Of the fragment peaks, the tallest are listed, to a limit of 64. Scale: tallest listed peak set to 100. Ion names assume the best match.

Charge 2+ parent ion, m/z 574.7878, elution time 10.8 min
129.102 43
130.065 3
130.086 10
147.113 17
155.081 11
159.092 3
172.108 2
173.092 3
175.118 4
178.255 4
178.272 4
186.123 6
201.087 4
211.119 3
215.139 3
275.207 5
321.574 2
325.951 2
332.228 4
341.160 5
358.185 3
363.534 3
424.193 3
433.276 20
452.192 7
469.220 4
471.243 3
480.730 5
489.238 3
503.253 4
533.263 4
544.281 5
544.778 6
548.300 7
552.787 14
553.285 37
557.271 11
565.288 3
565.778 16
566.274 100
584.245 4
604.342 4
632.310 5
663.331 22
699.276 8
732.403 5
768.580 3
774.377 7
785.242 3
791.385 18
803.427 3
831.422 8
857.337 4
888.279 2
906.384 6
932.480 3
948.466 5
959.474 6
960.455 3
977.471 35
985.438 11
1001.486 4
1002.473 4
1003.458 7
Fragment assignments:
566.274  precursor-NH3^2+
129.102  y1-H2O
977.471  y8
663.331  y6
433.276  y4
791.385  y7
147.113  y1
565.778  precursor-H2O^2+
985.438  b8-NH3
130.086  y1-NH3
699.276  b5-NH3
548.300  y5
186.123  GK internal
480.730  y8-NH3^2+
341.160  b2-NH3
275.207  y2
584.245  b4-NH3
1002.473  b8
857.337  b7-NH3
332.228  y3
469.220  b3-NH3
489.238  y8^2+
358.185  b2
159.092  W immonium
172.108  b1
Call: (+43.01)-KWQDDTGKK, probable, 90%
Modified residues: carbamylation on the N-terminus
Theoretical neutral mass: 1147.5622 Da
Mass error: -1.0 ppm
Explained intensity: 62%
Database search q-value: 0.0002
From protein: Large ribosomal subunit protein uL3 (Rpl3, P27659)
Location: 136-144
Protein's organism: Mus musculus
Precursor neutral mass: 1147.561 Da
Residues the ladder does not order: none

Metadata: Organism of origin: Mus musculus. Experimental condition: material: liver; time: adult; extract: 80S ribosome (monosome) proteins. Proteins were subjected to digestion with trypsin. Fragmentation: HCD; instrument: Orbitrap Fusion Lumos.